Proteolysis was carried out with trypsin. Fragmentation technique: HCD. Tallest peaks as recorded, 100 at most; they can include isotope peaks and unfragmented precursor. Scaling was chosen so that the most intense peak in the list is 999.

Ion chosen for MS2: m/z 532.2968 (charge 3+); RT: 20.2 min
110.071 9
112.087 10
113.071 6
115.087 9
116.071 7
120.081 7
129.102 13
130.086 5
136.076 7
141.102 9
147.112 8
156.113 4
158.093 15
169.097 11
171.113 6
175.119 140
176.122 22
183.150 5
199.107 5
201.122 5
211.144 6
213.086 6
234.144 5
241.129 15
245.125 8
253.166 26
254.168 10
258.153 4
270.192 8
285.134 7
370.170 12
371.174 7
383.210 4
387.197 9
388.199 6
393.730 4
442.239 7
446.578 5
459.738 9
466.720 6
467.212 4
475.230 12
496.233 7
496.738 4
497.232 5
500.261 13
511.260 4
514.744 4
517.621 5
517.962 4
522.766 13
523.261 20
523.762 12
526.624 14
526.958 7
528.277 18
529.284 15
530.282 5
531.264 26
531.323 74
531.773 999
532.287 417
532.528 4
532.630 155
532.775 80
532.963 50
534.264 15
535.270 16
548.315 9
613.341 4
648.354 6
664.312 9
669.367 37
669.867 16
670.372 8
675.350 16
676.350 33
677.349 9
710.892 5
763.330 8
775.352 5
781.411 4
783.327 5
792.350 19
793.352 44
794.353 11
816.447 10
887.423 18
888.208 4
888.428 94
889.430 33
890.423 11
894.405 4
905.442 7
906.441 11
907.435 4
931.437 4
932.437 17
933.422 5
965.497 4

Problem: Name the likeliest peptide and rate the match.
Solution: TRPLGSRDVLPNNR
Assignment confidence: 99%

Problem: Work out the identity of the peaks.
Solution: [(175.12, "y1"), (500.26, "y4"), (613.34, "y5"), (669.37, "y12++"), (446.58, "y12+++"), (258.15, "b2"), (442.24, "b8++"), (548.32, "b10++"), (710.89, "b13++"), (158.09, "y1-NH3"), (241.13, "b2-NH3"), (526.62, "precursor-NH3+++"), (112.09, "R-NH3 immonium"), (176.12, "y1 isotope"), (526.96, "precursor-NH3+++ isotope"), (669.87, "y12++ isotope"), (670.37, "y12++ 2nd isotope")]